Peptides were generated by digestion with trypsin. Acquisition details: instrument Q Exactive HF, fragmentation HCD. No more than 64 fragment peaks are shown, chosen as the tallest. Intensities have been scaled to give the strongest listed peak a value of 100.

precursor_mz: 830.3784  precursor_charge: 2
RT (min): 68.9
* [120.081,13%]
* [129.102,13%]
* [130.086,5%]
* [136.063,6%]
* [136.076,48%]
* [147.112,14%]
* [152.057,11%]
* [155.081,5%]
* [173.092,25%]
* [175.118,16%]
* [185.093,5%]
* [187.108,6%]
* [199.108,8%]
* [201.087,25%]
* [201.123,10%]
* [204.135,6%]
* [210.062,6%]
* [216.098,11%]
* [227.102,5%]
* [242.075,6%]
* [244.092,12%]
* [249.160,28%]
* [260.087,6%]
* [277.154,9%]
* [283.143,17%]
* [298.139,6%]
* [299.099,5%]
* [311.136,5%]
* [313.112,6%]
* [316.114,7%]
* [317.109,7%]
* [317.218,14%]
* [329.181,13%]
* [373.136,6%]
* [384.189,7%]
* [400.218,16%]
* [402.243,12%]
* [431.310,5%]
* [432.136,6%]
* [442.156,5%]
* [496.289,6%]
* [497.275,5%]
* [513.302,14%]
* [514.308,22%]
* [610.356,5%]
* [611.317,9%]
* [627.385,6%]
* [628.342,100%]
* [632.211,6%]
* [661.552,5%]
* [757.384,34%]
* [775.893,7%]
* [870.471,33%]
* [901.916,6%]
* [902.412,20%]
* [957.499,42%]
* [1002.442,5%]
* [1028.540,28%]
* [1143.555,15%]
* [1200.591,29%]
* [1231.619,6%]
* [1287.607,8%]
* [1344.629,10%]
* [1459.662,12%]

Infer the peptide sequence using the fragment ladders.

Since the precursor at m/z 830.3784 has charge 2+, its neutral mass is 1658.742 Da.

y-ion ladder, read starting at the C-terminus, from H2O plus a proton (19.018):
y1 175.118: +156.100 = R
y3 402.243: +227.125 = a gap that fits A + R, or L/I + N, or Q + V (order open)
y5 628.342: +226.099 = a gap that fits E + P (order open)
y6 757.384: +129.042 = E
y7 870.471: +113.087 = L/I
y8 957.499: +87.028 = S
y9 1028.540: +71.041 = A
y10 1143.555: +115.015 = D
y11 1200.591: +57.036 = G
y12 1287.607: +87.016 = S
y13 1344.629: +57.022 = G
y14 1459.662: +115.033 = maybe D
What is left from the last y ion to MH+: 200.09 = a gap that fits A + E (order open)

Here is the b series, read from the N-terminus and starting from a proton (1.007):
b2 201.087: +200.080 = a gap that fits A + E (order open)
b3 316.114: +115.027 = maybe D
b4 373.136: +57.022 = G
b(n) 632.211: +259.075 = a gap (residues unknown)

Reading, N- to C-terminus: [gap 200.080][gap 115.027]GSGDASLE[gap 226.099][gap 227.125]R (unresolved stretches are given as masses). Any L could be I.

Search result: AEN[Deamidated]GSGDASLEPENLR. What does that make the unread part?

200.080 = AE (calculated 200.080)
115.027 = N[Deamidated] (calculated 115.027)
226.099 = PE (calculated 226.095)
227.125 = NL (calculated 227.127)
Peptide mass: 1658.738 Da (calculated).

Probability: 0.99
Peak labels: 175.118 (y1) | 402.243 (y3) | 628.342 (y5) | 757.384 (y6) | 870.471 (y7) | 957.499 (y8) | 1028.540 (y9) | 1143.555 (y10) | 1200.591 (y11) | 1287.607 (y12) | 1344.629 (y13) | 1459.662 (y14) | 201.087 (b2) | 316.114 (b3) | 373.136 (b4) | 632.211 (b7) | 611.317 (y5-NH3) | 442.156 (b5-H2O) | 173.092 (a2) | 199.108 (int(EP-CO)) | 201.123 (int(SL)) | 216.098 (int(EN-CO)) | 227.102 (int(EP)) | 242.075 (int(N[Deamidated]GS-H2O)) | 244.092 (int(EN)) | 260.087 (int(N[Deamidated]GS)) | 317.109 (int(N[Deamidated]GSG))